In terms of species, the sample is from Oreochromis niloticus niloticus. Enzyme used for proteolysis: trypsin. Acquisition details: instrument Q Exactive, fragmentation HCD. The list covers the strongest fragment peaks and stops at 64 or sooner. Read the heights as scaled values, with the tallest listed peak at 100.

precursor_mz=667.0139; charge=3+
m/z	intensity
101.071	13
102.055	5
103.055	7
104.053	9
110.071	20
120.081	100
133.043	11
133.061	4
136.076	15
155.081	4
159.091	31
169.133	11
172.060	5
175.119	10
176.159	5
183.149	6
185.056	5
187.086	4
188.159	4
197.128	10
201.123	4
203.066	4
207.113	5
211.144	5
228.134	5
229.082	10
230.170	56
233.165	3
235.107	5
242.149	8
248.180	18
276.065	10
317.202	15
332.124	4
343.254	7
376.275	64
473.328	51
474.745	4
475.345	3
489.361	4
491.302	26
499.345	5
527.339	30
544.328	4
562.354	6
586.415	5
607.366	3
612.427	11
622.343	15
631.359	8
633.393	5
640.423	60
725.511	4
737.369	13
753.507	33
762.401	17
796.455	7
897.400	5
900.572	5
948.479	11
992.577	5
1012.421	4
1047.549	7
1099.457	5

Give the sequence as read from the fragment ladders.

For the precursor at m/z 667.0139 in charge state 3+, the neutral mass is 1998.020 Da.

y ions, from the C-terminus, starting at water plus a proton (19.018):
y1 376.275: +357.257 = K(+229.16)
y2 491.302: +115.027 = D
y3 622.343: +131.041 = M
y4 737.369: +115.026 = D
y5 897.400: +160.031 = C(+57.02)
y6 1012.421: +115.021 = D
y7 1099.457: +87.036 = S
Last y -> MH+ (whole peptide): 899.57 = an open gap

Reading the b ions from the N-terminus, with a proton (1.007) as the start:
b1 317.202: +316.195 = S with the terminal +229.16
b3 527.339: +210.137 = a gap that could be L/I + P
b4 640.423: +113.084 = L/I
b5 753.507: +113.084 = L/I
b6 900.572: +147.065 = F

These steps get as far as [+229.1629]-S[210.137]LLFSDC[+57.0215]DMDK[+229.1629], leaving the gaps open. I and L are not distinguished.

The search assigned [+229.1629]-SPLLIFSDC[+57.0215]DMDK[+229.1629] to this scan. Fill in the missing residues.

210.137: PL, 210.137 by calculation
Its calculated mass is 1998.021 Da, and the precursor gives 1998.020.

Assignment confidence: high
Fragment matches: 376.28 (y1 +K[+229.1629]); 491.30 (y2 +D); 622.34 (y3 +M); 737.37 (y4 +D); 897.40 (y5 +C[+57.0215]); 1012.42 (y6 +D); 1099.46 (y7 +S); 317.20 (b1 +[+229.1629]-S); 527.34 (b3 +PL); 640.42 (b4 +L); 753.51 (b5 +I); 900.57 (b6 +F); 499.35 (a3); 612.43 (a4); 725.51 (a5); 183.15 (PL-CO internal); 185.06 (SD-H2O internal); 203.07 (SD internal); 207.11 (FS-CO internal); 211.14 (PL internal); 235.11 (FS internal); 276.07 (DC[+57.0215] internal); 104.05 (immonium M); 120.08 (immonium F); 133.04 (immonium C(cam)); 230.17 (intact tag)